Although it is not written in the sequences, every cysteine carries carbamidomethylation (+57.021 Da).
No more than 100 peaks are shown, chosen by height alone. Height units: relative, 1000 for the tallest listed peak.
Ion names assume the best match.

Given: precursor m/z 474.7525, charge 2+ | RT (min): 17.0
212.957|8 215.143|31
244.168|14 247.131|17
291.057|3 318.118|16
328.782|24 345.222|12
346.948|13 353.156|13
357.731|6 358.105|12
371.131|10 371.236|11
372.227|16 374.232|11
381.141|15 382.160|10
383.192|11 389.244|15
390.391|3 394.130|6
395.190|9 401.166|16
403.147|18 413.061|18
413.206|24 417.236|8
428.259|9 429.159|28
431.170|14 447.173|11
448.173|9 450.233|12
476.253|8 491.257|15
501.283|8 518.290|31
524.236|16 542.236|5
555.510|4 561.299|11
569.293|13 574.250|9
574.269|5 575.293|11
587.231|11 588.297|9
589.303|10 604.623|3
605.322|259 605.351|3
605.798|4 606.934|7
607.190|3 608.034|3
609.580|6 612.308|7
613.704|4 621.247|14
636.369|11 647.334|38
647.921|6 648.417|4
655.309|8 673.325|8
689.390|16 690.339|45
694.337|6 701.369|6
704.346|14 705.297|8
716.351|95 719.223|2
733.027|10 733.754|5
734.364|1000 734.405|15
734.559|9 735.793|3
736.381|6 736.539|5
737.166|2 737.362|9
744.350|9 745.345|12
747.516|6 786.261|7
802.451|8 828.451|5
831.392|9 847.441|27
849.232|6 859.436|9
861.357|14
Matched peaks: 389.244 y(3), 518.290 y(4), 605.322 y(5), 734.364 y(6), 847.441 y(7), 215.143 b(2), 371.236 y(3)-H2O, 372.227 y(3)-NH3, 588.297 y(5)-NH3, 716.351 y(6)-H2O, 413.206 b(4)-H2O, 542.236 b(5)-H2O, 447.173 internal-ESET
Proposed peptide: TIESETLR
How sure: very high
PTMs: none
Bond coverage: 5 of 7
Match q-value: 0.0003
Neutral mass: 947.490 Da
Order not shown by the fragments: T6-R8

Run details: The sample was taken from Bos taurus. Protease: trypsin. Measurements were performed with timsTOF as the instrument.